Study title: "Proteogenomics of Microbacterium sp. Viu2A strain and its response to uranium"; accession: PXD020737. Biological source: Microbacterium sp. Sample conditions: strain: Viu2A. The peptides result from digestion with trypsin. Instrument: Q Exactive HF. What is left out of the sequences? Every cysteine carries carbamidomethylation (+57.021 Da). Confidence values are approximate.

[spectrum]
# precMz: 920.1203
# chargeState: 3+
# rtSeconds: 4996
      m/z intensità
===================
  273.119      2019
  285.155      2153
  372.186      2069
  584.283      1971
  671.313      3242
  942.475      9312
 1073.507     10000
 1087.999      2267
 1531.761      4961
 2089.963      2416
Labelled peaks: {"584.283": "y6", "671.313": "y7", "942.475": "y10", "1073.507": "y11", "1087.999": "y24 2+", "273.119": "internal-SQG", "285.155": "internal-QGV", "372.186": "internal-SQGV"}
Ranked matches: {"ISQGVVVGDGSDIGGGSSIMGTLSGGGTHR": "60%"}
Measured neutral mass: 2757.339 Da